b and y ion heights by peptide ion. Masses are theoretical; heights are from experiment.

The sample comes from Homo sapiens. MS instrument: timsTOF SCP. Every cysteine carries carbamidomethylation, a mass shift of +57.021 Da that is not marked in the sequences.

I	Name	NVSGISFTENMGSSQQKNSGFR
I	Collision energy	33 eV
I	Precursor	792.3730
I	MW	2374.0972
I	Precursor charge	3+
M/Z	I	ion
214.119	54	b2
301.151	72	b3
322.187	47	y2
358.172	100	b4
379.209	38	y3
418.722	90	y7++
466.241	67	y4
471.256	62	b5
526.268	62	y9++
558.288	24	b6
580.284	33	y5
598.294	55	y11++
708.379	59	y6
720.836	40	y13++
785.357	19	y14++
835.881	56	y15++
909.415	44	y16++
952.931	63	y17++
1009.473	42	y18++
1037.984	54	y19++
1049.490	38	b10
1051.528	20	y9
1081.500	57	y20++
1138.560	34	y10

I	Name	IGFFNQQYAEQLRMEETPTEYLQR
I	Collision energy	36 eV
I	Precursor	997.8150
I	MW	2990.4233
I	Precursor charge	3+
M/Z	I	ion
318.181	67	b3
416.262	43	y3
453.738	69	y7++
465.250	30	b4
579.293	21	b5
579.325	33	y4
707.351	24	b6
708.367	30	y5
776.875	19	y12++
809.415	38	y6
833.417	75	y13++
835.410	42	b7
863.922	52	b14++
897.446	63	y14++
906.468	43	y7
961.967	87	y15++
997.486	70	y16++
998.473	100	b8
1007.516	35	y8
1043.489	54	b17++
1069.510	19	b9
1079.018	50	y17++
1136.558	40	y9
1143.047	8	y18++
1207.076	33	y19++
1264.098	54	y20++
1265.601	21	y10

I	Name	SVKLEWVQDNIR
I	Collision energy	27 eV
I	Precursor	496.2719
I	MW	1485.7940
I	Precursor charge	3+
M/Z	I	ion
288.203	42	y2
315.203	16	b3
372.208	26	b6++
402.246	28	y3
421.742	14	b7++
428.287	20	b4
517.273	81	y4
543.285	19	b9++
557.329	14	b5
600.306	8	b10++
645.331	100	y5
650.854	22	y10++
743.409	39	b6
744.400	28	y6
842.477	5	b7
930.479	11	y7
1059.522	19	y8
1172.606	13	y9

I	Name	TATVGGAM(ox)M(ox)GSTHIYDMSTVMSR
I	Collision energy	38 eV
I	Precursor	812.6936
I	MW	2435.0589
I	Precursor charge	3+
M/Z	I	ion
262.151	71	y2
274.140	95	b3
297.157	37	y5++
373.208	43	b4
393.191	42	y3
463.707	95	y8++
492.260	27	y4
593.308	75	y5
601.781	46	y10++
617.763	60	b13++
670.310	24	y11++
680.340	86	y6
705.324	22	b8
764.350	49	y13++
792.861	46	y14++
811.380	100	y7
852.359	39	b9
909.380	32	b10
926.407	63	y8
939.896	50	y16++
975.415	54	y17++
1003.926	21	y18++
1032.436	52	y19++
1081.970	34	y20++
1089.470	62	y9
1132.494	89	y21++
1202.554	49	y10

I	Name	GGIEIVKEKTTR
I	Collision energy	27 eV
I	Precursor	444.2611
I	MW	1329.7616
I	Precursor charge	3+
M/Z	I	ion
276.167	19	y2
357.177	17	b4
377.214	35	y3
381.727	100	y6++
431.261	25	y7++
470.261	9	b5
487.803	16	y8++
505.309	34	y4
552.325	25	y9++
608.867	20	y10++
634.352	44	y5
762.447	26	y6
861.515	29	y7

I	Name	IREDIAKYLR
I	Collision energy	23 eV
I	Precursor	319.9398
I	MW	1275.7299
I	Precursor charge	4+
M/Z	I	ion
270.192	43	b2
288.203	100	y2
451.266	63	y3
514.262	21	b4
579.361	37	y4
650.398	52	y5